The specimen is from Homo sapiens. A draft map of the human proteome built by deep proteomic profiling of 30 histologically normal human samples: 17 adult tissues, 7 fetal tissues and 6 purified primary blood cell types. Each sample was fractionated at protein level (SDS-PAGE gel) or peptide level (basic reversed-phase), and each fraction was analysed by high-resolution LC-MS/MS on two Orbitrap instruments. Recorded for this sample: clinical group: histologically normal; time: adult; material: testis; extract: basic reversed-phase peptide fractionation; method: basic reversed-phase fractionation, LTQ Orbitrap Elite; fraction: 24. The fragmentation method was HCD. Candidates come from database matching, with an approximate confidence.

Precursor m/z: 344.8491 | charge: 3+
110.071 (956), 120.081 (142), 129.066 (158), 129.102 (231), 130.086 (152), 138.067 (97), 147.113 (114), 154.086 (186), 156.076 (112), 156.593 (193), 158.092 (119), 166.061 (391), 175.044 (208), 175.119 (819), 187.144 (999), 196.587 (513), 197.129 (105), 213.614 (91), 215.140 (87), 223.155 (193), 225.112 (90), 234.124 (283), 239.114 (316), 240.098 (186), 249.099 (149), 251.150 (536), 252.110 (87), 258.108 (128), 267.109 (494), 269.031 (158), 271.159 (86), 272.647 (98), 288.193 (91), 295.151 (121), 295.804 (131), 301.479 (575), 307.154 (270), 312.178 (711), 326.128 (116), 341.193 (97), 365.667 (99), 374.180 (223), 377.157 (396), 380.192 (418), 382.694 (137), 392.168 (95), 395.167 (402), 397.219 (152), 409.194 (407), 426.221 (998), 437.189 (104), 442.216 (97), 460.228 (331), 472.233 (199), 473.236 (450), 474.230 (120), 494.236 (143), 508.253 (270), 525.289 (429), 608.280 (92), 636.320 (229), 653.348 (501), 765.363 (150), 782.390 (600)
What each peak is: y1 +R (175.12), y2 +H (312.18), y2^2+ (156.59), y3 +N (426.22), y3^2+ (213.61), y4 +V (525.29), y5 +Q (653.35), y6 +E (782.39), y7^2+ +H (460.23), y7^3+ (307.15), b2 +IH (251.15), b3 +E (380.19), b4 +Q (508.25), y1-17 (158.09), y2-17 (295.15), y3-17 (409.19), y5-17 (636.32), y6-17 (765.36), y6-18^2+ (382.69), a2 (223.16), int. HE-28 (239.11), int. EQ-18 (240.10), int. HE-18 (249.10), int. NH (252.11), int. EQ (258.11), int. HE (267.11), int. HEQ-18 (377.16), int. HEQ (395.17), int. HEQV (494.24), imm H (110.07)
Candidates, best first:
#1 IHEQVNHR (0.99)
PTMs: none
Molecular formula: C43H69N17O13
Calculated mass: 1031.5261 Da
Matched intensity: 61%
Species: Homo sapiens